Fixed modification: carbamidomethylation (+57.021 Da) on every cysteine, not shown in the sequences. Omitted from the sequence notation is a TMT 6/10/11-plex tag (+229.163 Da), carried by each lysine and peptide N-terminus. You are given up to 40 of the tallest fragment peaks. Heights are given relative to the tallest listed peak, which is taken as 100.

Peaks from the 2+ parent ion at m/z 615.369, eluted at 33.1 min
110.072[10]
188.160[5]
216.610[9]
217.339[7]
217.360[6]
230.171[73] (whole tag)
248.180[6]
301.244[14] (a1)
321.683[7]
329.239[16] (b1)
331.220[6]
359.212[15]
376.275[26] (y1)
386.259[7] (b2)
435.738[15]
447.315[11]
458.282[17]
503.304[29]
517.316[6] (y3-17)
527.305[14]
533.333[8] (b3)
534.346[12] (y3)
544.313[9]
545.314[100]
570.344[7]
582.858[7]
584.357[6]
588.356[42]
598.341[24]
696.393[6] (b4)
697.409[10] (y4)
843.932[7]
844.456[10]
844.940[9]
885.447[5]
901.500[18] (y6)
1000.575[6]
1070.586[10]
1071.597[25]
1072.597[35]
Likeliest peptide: VGFYGTK (confident, 99%)
Mods: only the fixed ones
Chemical formula: C53[13C]8H94N10[15N]2O14
Theoretical neutral mass: 1228.7222 Da
Bonds covered: 5 of 6
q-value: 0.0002
Source protein: Dedicator of cytokinesis 7 (Dock7, A0A8I6ACL2)
Location: 1836-1842
Species: Rattus norvegicus
Residues the ladder does not order: G5-T6

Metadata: Taxonomy: Rattus norvegicus. Enzyme: trypsin. MS2 spectra: HCD, acquired on Q Exactive HF.